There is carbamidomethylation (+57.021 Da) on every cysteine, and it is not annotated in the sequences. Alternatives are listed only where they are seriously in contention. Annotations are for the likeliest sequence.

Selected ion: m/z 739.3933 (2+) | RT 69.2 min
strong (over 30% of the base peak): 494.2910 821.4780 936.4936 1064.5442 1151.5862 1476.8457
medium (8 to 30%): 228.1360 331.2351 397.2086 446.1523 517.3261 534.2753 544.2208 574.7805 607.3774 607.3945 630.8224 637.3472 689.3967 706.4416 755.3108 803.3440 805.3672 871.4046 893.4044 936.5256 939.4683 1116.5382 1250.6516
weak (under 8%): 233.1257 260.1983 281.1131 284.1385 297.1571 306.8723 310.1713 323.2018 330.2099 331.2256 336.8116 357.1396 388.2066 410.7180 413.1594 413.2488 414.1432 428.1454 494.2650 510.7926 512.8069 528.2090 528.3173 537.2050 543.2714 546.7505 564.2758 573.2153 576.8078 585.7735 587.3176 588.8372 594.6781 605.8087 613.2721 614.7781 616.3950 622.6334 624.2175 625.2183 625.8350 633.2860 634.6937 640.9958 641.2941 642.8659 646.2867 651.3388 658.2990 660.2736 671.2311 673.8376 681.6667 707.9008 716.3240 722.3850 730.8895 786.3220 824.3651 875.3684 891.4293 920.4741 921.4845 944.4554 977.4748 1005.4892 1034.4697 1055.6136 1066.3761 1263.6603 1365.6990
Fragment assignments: y2 +LK at 260.1983, y3 +A at 331.2351, y4 +Y at 494.2910, y5 +L at 607.3774, y6 +V at 706.4416, y7 +D at 821.4780, y8 +D at 936.4936, y9 +Q at 1064.5442, y10 +S at 1151.5862, y11 +V at 1250.6516, y11^2 at 625.8350, b2 +LN at 228.1360, b8 at 871.4046, y12-H2O^2 at 673.8376, b3-NH3 at 310.1713, b4-NH3 at 397.2086, b7-NH3 at 755.3108, prec-NH3^2 at 730.8895
Best hit: LNVSQDDVLYALK
Assignment confidence: 99%
Elemental formula: C66H108N16O22 | Calculated monoisotopic mass: 1476.7824 Da | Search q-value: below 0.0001 | Protein's organism: Bos taurus | Measured neutral mass: 1476.772 Da | Order not shown by the fragments: L1-N2, L12-K13

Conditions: Origin (species): Bos taurus. Conditions of this sample: strain: Holstein (donor dams); material: pooled embryos; setting: developed in vivo; time: blastocyst. The proteins had been digested by trypsin. The mass spectrometer used for acquisition was timsTOF Pro.